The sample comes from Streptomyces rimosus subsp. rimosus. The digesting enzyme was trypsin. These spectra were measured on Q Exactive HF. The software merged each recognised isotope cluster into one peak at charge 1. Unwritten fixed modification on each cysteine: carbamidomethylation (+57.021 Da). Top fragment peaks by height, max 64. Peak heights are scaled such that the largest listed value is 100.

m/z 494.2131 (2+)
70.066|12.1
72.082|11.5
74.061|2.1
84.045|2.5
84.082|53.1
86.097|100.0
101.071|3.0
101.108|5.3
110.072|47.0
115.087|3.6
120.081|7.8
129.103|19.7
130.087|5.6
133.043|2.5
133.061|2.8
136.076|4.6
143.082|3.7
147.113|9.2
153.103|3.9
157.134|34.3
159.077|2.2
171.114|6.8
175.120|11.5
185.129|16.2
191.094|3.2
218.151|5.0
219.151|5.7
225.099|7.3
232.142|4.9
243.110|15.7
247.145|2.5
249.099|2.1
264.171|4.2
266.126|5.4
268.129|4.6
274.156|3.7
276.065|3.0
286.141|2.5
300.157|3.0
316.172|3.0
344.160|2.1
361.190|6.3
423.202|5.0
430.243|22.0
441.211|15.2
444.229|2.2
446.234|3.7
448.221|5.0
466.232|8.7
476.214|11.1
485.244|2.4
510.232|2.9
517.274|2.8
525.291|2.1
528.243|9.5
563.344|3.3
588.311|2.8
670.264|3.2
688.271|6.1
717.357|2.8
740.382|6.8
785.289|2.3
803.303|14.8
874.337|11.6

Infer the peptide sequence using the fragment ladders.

The 2+ precursor ion, m/z 494.2131, has neutral mass 986.412 Da.

Stepping through the y ions from the C-terminus, beginning from water plus a proton (19.018):
y2 243.110: +224.092 = a gap that could be H + S
y3 344.160: +101.050 = T
y4 441.211: +97.051 = P
y5 528.243: +87.032 = S
y6 688.271: +160.028 = C(+57.02)
y7 803.303: +115.032 = D
y8 874.337: +71.034 = A
Gap from the last y ion to MH+: 113.08 = L/I

b ions, from the N-terminus, starting at a proton (1.007):
b2 185.129: +184.122 = a gap that could be A + L/I
b3 300.157: +115.028 = D

These singly charged ions give only part of the sequence: LADCSPT<224.092>. Read L as L or I.

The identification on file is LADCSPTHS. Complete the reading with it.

- HS: calculated 224.091, observed 224.092
Whole peptide: calculated 986.413 Da, measured 986.412.

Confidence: 0.99
Fragment annotation: 243.110 -> y_2, 344.160 -> y_3, 441.211 -> y_4, 528.243 -> y_5, 688.271 -> y_6, 803.303 -> y_7, 874.337 -> y_8, 185.129 -> b_2, 300.157 -> b_3, 225.099 -> y_2-H2O, 423.202 -> y_4-H2O, 510.232 -> y_5-H2O, 670.264 -> y_6-H2O, 785.289 -> y_7-H2O, 157.134 -> a_2, 268.129 -> int(SPT-H2O), 276.065 -> int(DC), 286.141 -> int(SPT), 70.066 -> immonium P, 74.061 -> immonium T, 86.097 -> immonium L/I, 110.072 -> immonium H, 133.043 -> immonium C(cam)